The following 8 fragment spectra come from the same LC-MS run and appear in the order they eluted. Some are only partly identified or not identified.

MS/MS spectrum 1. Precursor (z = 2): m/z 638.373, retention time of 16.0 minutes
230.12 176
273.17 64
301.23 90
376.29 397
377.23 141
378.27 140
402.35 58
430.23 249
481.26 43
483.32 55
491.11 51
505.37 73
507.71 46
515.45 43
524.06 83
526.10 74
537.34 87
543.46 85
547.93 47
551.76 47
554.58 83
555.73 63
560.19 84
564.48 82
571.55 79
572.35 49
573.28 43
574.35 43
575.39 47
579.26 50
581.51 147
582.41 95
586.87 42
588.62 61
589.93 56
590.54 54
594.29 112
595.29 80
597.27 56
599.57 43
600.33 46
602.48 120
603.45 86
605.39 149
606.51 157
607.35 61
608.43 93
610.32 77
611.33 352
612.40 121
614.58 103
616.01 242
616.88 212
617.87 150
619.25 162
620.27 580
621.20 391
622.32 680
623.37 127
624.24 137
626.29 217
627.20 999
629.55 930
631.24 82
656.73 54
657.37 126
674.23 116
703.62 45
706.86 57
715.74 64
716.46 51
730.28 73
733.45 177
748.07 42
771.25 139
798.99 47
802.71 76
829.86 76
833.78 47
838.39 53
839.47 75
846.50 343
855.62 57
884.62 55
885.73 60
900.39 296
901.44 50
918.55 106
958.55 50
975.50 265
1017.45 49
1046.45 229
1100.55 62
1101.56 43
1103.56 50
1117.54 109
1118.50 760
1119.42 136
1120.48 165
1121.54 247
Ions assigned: {"y1 +K[+229.1629]": 376.29, "y2 +E": 505.37, "y3 +N": 619.25, "y4 +N": 733.45, "y5 +L": 846.50, "y6 +E": 975.50, "b1 +[+229.1629]-A": 301.23, "b2 +E": 430.23, "b3 +L": 543.46, "b4 +N": 657.37, "b6 +NE": 900.39, "y6-NH3": 958.55, "a1": 273.17, "precursor-H2O^2": 629.55, "y1 isotope": 377.23, "b6 isotope": 901.44}
Peptide matches:
1. [+229.1629]-AELNNEK[+229.1629], 90%
From protein: AP-2 complex subunit beta (Ap2b1, Q9DBG3) | Protein positions: 20-26 | Order not shown by the fragments: none

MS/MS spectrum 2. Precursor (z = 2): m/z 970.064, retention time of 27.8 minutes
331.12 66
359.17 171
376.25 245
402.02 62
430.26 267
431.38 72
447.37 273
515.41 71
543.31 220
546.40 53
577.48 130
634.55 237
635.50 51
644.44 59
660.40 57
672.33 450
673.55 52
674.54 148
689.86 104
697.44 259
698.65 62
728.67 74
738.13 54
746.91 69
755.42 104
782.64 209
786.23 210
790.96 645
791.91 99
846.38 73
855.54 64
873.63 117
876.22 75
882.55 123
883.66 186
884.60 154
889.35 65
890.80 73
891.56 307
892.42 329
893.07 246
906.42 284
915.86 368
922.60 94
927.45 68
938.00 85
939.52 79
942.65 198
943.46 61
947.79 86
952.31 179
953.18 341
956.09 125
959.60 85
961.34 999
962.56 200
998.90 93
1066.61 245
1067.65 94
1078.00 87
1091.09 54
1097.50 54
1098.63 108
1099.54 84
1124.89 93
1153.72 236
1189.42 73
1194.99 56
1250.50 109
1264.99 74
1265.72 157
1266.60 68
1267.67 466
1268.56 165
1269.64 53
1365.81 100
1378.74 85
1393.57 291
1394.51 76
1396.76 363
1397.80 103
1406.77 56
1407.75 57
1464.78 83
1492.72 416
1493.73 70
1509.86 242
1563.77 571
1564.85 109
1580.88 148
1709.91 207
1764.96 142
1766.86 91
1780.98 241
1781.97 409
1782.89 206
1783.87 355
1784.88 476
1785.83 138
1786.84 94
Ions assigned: {"y3 +LAR": 359.17, "y6 +LIS": 672.33, "y7 +N": 786.23, "y8 +R": 942.65, "y9 +R": 1098.63, "y16": 1783.87, "y16^2": 892.42, "b10": 1153.72, "b10^2": 577.48, "b11 +N": 1267.67, "b14 +LIS": 1580.88, "b14^2": 790.96, "b16 +LA": 1764.96, "y16-NH3": 1766.86, "b11-NH3": 1250.50, "precursor-H2O^2": 961.34, "y8 isotope": 943.46, "y9 isotope": 1099.54, "y16 isotope": 1784.88}
Peptide matches:
1. [+42.0106]-LTTEPSLGRRNLISLAR, 55%

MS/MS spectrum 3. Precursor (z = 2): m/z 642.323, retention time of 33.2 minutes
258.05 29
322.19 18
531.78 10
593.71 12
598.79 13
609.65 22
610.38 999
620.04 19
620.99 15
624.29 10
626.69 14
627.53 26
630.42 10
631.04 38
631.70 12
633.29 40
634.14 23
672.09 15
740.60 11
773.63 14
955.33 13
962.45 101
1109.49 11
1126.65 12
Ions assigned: {"b5": 962.45, "b6 +M[+15.9949]": 1109.49, "precursor-H2O^2": 633.29}
Peptide matches:
1. [+229.1629]-VYC[+125.0477]LEM[+15.9949]R, 55%

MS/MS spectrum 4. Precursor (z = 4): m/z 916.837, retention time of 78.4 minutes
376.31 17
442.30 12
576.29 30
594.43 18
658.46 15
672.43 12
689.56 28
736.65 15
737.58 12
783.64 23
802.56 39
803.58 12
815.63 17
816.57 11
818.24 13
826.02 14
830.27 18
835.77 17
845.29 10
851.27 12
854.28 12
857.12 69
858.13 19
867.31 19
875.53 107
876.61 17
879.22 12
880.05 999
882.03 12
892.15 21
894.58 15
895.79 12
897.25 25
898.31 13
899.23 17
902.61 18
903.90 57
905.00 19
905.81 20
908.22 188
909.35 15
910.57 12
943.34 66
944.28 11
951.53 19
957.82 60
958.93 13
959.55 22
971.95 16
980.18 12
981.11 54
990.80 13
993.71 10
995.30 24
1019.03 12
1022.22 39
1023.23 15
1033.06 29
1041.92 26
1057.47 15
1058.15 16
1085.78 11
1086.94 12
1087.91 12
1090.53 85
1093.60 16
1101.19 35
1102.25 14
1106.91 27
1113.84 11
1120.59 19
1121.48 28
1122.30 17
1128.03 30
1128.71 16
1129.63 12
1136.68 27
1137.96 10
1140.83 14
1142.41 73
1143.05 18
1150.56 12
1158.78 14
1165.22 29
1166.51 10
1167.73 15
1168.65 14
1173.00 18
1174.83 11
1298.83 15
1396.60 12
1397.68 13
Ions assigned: none
Peptide matches: no peptide assigned

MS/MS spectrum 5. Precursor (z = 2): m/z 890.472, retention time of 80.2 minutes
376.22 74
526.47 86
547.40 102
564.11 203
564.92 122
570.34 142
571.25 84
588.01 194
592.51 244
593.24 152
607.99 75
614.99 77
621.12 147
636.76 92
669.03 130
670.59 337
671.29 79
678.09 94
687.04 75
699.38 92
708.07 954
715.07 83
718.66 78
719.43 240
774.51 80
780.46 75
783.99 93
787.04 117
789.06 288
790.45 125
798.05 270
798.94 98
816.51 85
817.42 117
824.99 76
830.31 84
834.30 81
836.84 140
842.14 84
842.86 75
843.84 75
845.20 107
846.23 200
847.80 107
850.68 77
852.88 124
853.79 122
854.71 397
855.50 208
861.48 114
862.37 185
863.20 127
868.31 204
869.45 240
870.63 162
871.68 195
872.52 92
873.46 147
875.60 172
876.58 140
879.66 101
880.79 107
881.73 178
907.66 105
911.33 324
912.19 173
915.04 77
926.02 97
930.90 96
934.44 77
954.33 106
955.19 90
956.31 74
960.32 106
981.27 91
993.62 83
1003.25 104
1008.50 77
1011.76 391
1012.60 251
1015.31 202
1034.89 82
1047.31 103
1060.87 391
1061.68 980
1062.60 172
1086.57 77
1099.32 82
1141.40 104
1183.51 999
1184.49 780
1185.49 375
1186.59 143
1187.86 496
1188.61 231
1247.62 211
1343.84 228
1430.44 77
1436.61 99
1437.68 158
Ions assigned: none
Peptide matches: no reliable match

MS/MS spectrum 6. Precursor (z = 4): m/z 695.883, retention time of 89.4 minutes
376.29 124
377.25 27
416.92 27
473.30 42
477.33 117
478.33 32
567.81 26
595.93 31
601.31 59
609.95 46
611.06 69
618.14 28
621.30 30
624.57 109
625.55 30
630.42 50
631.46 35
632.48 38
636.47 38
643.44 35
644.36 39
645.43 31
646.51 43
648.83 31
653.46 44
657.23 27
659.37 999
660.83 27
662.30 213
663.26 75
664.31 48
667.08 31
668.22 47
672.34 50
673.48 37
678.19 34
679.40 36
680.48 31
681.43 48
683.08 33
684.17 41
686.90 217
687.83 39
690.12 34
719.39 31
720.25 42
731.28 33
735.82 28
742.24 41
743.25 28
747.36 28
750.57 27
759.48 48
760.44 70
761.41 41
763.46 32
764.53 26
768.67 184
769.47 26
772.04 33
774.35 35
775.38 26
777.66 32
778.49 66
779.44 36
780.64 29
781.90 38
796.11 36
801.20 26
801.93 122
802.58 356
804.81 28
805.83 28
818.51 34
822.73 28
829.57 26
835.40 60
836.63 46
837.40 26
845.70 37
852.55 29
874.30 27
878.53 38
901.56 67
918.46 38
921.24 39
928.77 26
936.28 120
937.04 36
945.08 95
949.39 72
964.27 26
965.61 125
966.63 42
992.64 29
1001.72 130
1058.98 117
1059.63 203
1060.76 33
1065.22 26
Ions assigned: none
Peptide matches: no confident match

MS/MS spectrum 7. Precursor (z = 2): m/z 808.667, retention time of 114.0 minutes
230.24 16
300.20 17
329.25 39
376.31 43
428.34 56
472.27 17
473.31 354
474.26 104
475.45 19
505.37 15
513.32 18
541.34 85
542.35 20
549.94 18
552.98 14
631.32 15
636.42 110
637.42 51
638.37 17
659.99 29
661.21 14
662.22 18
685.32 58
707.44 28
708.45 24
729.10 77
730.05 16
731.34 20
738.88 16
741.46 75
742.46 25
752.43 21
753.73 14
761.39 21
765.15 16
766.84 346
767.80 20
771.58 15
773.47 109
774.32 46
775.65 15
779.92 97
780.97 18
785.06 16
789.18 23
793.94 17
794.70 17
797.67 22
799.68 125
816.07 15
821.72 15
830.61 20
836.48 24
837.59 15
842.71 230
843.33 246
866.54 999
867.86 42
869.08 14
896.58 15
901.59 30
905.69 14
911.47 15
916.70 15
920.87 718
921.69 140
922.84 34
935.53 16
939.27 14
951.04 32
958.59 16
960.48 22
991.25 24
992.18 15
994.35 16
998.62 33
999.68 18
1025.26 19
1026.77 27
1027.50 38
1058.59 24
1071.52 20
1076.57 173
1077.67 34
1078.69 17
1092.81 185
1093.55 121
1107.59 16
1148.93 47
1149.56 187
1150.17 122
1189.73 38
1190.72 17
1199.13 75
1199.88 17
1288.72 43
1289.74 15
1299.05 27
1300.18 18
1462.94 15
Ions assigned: none
Peptide matches: no reliable match

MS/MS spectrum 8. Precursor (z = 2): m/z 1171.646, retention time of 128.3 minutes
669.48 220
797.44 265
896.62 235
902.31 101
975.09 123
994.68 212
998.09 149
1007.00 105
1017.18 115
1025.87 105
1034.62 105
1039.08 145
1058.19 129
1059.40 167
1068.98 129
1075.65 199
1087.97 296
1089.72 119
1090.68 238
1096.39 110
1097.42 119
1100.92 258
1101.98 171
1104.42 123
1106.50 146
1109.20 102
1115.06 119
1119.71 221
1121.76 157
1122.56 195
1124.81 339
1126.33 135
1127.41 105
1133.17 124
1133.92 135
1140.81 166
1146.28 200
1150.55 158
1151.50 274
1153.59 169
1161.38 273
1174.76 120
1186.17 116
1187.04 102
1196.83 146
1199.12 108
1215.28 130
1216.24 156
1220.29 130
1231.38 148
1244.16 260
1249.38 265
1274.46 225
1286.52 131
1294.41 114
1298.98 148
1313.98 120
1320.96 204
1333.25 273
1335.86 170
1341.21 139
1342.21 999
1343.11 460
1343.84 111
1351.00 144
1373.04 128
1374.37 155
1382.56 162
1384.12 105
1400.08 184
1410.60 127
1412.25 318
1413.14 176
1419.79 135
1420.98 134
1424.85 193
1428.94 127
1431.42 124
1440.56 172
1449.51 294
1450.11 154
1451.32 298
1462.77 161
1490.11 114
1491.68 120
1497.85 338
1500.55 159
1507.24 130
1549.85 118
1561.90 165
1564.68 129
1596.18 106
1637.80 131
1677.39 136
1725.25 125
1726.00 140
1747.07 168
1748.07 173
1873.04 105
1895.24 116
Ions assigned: none
Peptide matches: no reliable match

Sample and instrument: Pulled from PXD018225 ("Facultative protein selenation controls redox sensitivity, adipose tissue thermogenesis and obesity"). Biological source: Mus musculus. Proteins were proteolysed with trypsin. MS instrument: LTQ Orbitrap Velos | fragmentation: CID. Fragment m/z values are accurate only to about 0.5.